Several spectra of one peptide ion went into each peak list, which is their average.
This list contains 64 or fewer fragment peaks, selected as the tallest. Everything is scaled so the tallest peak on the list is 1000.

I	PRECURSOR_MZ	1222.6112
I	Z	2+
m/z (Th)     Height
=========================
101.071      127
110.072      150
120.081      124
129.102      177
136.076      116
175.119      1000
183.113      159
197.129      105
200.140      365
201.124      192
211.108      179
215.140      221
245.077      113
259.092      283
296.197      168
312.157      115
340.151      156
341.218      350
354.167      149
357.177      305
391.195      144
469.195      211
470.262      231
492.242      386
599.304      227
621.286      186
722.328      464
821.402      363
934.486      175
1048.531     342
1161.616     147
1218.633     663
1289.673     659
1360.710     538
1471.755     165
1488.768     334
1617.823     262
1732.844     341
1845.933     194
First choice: INIEELDEQAAGLNIVTETTDR - confident
Matched intensity: 84%
Bond coverage: 18 of 21
Protein match: 3-oxoacyl-[acyl-carrier-protein] synthase 1 (fabB, P0A953)
Position in protein: 359-380
Protein's organism: Escherichia coli
Peak assignments: imm. Q (101.071) | y(1) (175.119) | internal VT-H2O (183.113) | a(2) (200.140) | internal VT (201.124) | b(2)-NH3 (211.108) | internal DE (245.077) | internal EE (259.092) | b(3) (341.218) | internal NIE (357.177) | y(3) (391.195) | b(4) (470.262) | y(4) (492.242) | b(5) (599.304) | y(5) (621.286) | y(6) (722.328) | y(7) (821.402) | y(8) (934.486) | y(9) (1048.531) | y(10) (1161.616) | y(11) (1218.633) | y(12) (1289.673) | y(13) (1360.710) | y(14)-NH3 (1471.755) | y(14) (1488.768) | y(15) (1617.823) | y(16) (1732.844) | y(17) (1845.933)

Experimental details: The biological material was derived from Escherichia coli. Fragmentation method: HCD.